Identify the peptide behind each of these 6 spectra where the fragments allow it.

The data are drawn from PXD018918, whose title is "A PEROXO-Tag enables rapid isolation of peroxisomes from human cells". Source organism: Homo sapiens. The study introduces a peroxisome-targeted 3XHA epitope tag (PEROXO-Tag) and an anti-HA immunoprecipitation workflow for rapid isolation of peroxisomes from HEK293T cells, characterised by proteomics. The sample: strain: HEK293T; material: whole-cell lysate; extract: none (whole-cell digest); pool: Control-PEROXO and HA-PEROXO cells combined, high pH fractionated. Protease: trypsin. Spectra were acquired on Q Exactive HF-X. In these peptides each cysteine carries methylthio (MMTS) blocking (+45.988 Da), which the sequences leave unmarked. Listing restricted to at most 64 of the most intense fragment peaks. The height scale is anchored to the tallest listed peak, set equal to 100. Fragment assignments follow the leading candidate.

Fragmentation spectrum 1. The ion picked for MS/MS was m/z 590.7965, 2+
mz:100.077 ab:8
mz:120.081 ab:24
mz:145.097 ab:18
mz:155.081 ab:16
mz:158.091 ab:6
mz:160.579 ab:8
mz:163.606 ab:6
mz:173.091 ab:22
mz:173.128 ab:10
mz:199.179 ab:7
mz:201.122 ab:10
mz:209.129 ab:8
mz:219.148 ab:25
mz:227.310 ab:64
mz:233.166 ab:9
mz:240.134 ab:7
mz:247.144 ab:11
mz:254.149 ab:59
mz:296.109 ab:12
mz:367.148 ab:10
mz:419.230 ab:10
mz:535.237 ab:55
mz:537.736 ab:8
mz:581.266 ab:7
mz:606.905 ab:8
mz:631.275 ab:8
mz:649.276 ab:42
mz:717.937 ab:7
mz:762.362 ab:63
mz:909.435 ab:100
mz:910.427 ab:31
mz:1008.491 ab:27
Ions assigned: [(296.109, "y(2)"), (367.148, "y(3)"), (535.237, "y(5)"), (649.276, "y(6)"), (762.362, "y(7)"), (909.435, "y(8)"), (1008.491, "y(9)"), (173.091, "b(2)"), (419.230, "b(4)"), (155.081, "b(2)-H2O"), (254.149, "b(3)-H2O"), (145.097, "a(2)"), (173.128, "TV-CO internal"), (201.122, "TV internal"), (219.148, "VF-CO internal"), (240.134, "PAA internal"), (247.144, "VF internal"), (120.081, "imm(F)")]
Ranked matches:
#1 ATVFLNPAACK [99%]
Formula: C52H85N13O14S2
Mass error: +0.3 ppm
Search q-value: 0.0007

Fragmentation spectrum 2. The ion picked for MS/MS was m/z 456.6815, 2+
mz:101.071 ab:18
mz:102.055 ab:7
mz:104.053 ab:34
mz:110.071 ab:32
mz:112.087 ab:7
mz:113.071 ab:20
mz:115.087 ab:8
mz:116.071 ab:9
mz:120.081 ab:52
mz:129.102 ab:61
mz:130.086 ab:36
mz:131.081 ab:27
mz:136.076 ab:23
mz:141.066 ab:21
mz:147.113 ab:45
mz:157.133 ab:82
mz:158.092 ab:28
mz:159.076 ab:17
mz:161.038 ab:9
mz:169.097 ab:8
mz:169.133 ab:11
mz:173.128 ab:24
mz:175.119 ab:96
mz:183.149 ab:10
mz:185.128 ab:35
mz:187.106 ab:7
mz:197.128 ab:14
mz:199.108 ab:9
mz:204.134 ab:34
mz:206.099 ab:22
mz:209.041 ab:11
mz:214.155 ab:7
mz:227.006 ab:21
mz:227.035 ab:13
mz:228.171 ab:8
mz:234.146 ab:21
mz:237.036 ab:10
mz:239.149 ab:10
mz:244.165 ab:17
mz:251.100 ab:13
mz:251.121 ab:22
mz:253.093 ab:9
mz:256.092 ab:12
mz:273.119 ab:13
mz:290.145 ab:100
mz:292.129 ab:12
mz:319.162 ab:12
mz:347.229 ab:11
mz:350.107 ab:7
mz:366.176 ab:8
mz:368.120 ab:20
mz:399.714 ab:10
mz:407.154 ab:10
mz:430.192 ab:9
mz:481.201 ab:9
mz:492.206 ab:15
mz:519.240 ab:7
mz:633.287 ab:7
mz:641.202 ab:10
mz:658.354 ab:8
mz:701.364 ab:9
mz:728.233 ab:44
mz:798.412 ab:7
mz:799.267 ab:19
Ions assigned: [(175.119, "y(1)"), (290.145, "y(2)"), (492.206, "y(4)"), (641.202, "y(5)"), (728.233, "y(6)"), (799.267, "y(7)"), (185.128, "b(2)"), (158.092, "y(1)-NH3"), (273.119, "y(2)-NH3"), (157.133, "a(2)"), (244.165, "a(3)"), (112.087, "imm(R-NH3)")]
Ranked matches:
#1 LASCSDDR [99%]
Formula: C33H57N11O15S2
Mass error: +0.8 ppm
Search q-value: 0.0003

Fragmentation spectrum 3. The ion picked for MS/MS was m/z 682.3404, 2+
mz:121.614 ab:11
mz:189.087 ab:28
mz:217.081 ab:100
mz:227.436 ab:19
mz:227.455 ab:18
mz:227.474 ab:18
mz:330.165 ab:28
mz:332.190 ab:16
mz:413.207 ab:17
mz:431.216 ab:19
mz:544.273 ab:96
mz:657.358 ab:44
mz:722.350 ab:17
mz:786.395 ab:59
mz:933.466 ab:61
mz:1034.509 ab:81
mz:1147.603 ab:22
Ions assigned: [(332.190, "y(3)"), (1034.509, "y(9)"), (1147.603, "y(10)"), (217.081, "b(2)"), (330.165, "b(3)"), (189.087, "a(2)")]
Ranked matches:
#1 SELLQQALCNAK [90%]
Formula: C56H98N16O19S2
Mass error: +2.0 ppm
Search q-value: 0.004

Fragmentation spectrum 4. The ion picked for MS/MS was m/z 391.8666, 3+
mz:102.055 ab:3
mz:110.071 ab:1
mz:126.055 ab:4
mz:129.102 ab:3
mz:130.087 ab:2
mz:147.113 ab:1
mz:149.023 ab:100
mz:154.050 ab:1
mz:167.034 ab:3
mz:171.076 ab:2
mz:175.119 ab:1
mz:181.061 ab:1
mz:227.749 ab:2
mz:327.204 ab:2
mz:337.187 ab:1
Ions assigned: [(147.113, "y(1)"), (129.102, "y(1)-H2O"), (130.087, "y(1)-NH3"), (102.055, "a(1)")]
Ranked matches:
#1 ESESGGLRPNK [60%]

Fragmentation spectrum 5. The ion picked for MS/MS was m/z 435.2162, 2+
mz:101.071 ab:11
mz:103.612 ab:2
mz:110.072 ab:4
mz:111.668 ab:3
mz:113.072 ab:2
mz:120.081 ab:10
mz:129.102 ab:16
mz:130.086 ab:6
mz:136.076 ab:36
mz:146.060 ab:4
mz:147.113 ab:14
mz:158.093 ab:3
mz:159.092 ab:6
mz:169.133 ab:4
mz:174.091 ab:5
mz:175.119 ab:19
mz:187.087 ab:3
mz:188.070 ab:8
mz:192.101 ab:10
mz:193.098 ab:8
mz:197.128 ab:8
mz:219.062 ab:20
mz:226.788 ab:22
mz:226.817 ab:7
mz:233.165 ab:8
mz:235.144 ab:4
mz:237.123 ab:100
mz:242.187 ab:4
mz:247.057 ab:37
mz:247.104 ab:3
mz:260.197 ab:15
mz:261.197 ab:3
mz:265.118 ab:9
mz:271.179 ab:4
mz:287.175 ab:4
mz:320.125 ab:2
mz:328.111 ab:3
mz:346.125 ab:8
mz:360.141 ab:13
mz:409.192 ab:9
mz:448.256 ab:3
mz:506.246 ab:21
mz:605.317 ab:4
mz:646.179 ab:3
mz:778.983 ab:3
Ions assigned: [(147.113, "y(1)"), (260.197, "y(2)"), (409.192, "y(3)"), (506.246, "y(4)"), (605.317, "y(5)"), (265.118, "b(2)"), (129.102, "y(1)-H2O"), (130.086, "y(1)-NH3"), (242.187, "y(2)-H2O"), (237.123, "a(2)"), (169.133, "VP-CO internal"), (197.128, "VP internal"), (219.062, "PC-CO internal"), (247.057, "PC internal"), (346.125, "VPC internal"), (360.141, "PCL internal"), (136.076, "imm(Y)")]
Ranked matches:
#1 TYVPCLK [99%]
Formula: C39H64N8O10S2
Mass error: -1.0 ppm
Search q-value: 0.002

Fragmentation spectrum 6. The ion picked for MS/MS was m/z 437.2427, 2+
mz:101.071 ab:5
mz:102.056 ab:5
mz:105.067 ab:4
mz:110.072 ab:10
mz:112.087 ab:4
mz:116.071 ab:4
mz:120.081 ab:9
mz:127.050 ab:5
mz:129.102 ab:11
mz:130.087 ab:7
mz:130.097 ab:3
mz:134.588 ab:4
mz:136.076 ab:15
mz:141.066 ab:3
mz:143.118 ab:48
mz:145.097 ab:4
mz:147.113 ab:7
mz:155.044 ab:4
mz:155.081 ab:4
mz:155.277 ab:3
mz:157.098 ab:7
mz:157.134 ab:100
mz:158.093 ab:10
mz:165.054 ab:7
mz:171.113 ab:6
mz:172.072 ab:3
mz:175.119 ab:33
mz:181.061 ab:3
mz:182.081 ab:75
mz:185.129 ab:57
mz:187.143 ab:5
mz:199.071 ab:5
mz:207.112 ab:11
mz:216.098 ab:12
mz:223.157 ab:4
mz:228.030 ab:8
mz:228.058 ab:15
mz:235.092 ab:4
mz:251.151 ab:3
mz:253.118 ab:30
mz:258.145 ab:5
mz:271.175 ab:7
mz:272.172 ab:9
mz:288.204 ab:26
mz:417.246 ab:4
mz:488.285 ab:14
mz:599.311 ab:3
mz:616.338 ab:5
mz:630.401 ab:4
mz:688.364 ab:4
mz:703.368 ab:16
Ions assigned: [(175.119, "y(1)"), (288.204, "y(2)"), (417.246, "y(3)"), (488.285, "y(4)"), (616.338, "y(5)"), (703.368, "y(6)"), (171.113, "b(2)"), (258.145, "b(3)"), (158.093, "y(1)-NH3"), (271.175, "y(2)-NH3"), (599.311, "y(5)-NH3"), (143.118, "a(2)"), (101.071, "imm(Q)"), (102.056, "imm(E)"), (112.087, "imm(R-NH3)")]
Ranked matches:
#1 GISQAEIR [99%]
Formula: C36H64N12O13
Mass error: -0.8 ppm
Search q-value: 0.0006